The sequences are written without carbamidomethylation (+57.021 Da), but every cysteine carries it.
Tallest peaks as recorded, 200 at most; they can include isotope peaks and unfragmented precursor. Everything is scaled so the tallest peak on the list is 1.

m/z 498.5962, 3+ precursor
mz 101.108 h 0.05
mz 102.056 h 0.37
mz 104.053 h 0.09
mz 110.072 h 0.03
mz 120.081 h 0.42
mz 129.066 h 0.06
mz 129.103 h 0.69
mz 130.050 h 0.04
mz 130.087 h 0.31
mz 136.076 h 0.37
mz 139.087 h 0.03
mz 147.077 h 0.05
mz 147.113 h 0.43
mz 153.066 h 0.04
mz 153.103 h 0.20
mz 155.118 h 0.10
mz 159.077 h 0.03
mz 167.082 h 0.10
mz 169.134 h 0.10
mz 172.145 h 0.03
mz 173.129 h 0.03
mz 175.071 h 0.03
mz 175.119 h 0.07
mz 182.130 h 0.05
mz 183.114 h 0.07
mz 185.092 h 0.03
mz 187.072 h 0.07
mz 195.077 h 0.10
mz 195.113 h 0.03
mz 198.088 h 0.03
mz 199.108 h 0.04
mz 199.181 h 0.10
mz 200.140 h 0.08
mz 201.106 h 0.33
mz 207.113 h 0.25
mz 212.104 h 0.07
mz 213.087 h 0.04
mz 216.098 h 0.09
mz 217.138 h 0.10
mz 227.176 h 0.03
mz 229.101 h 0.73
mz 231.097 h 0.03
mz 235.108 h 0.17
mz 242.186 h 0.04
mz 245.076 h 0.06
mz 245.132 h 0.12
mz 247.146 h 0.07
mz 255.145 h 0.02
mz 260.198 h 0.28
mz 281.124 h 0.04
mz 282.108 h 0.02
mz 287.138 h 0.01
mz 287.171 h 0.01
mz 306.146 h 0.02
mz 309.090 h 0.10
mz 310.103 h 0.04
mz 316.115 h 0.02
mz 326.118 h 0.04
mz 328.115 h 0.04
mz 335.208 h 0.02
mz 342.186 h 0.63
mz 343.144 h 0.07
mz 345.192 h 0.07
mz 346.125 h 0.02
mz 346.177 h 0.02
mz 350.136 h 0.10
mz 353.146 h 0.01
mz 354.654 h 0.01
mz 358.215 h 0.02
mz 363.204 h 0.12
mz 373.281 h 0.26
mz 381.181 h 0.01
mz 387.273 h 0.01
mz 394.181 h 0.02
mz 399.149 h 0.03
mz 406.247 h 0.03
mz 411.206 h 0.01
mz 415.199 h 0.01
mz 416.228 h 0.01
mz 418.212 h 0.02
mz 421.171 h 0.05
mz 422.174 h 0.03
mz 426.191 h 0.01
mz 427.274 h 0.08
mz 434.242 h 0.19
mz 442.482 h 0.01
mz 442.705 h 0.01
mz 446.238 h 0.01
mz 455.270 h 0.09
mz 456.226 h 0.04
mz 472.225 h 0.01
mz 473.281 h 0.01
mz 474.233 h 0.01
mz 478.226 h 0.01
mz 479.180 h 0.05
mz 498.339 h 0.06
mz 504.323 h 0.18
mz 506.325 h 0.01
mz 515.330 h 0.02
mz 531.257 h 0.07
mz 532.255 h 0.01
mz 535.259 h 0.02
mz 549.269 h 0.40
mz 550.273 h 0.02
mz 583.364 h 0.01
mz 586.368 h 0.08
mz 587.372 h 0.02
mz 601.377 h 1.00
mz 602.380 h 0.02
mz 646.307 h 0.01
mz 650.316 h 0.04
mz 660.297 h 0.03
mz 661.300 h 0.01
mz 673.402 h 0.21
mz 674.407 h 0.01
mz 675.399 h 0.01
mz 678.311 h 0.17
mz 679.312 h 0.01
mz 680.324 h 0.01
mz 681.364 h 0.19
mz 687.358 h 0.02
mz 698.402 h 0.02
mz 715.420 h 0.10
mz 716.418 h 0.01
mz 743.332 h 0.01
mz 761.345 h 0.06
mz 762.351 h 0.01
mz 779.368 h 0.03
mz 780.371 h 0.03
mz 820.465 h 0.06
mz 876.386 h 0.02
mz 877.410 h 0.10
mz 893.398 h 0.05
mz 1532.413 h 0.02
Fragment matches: 147.11 is y1, 260.20 is y2, 373.28 is y3, 504.32 is y4, 601.38 is y5, 715.42 is y6, 358.22 is y6^2+, 200.14 is b2, 363.20 is b3, 434.24 is b4, 549.27 is b5, 678.31 is b6, 893.40 is b8, 129.10 is y1-18, 130.09 is y1-17, 242.19 is y2-18, 182.13 is b2-18, 183.11 is b2-17, 345.19 is b3-18, 346.18 is b3-17, 416.23 is b4-18, 531.26 is b5-18, 660.30 is b6-18, 761.35 is b7-18, 381.18 is b7-18^2+, 101.11 is a1, 172.15 is a2, 335.21 is a3, 406.25 is a4, 650.32 is a6, 306.15 is int AYA, 316.12 is int ADE, 328.12 is int DET-18, 342.19 is int PML, 343.14 is int NPM, 346.13 is int DET, 350.14 is int YAD, 421.17 is int AYAD, 455.27 is int PMLL, 456.23 is int NPML, 479.18 is int YADE, 102.06 is imm E, 104.05 is imm M, 136.08 is imm Y, 532.26 is b5-18 M+1, 550.27 is b5 M+1, 602.38 is y5 M+1, 661.30 is b6-18 M+1, 679.31 is b6 M+1, 716.42 is y6 M+1, 762.35 is b7-18 M+1
Top candidate: KAYADETNPMLLK
Certainty: firm, 99%
Precursor mass error: +4.8 ppm; Backbone bonds with an ion: 11 of 12; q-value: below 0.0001; Observed mass: 1492.767 Da; Stretches of unproven order: K1-A2
Another precursor seems to contribute: SSFSAQLVR [z=2] - 175.07 is b2, 175.12 is y1, 387.27 is y3, 515.33 is y4, 586.37 is y5, 673.40 is y6, 820.47 is y7

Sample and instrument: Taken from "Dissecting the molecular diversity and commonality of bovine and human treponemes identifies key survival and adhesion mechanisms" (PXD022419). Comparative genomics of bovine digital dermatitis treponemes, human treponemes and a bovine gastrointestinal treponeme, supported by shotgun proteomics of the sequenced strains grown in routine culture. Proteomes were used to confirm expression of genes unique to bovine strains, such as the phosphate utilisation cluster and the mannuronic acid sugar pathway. Protein cleavage by trypsin. Mass spectrometer used: Q Exactive.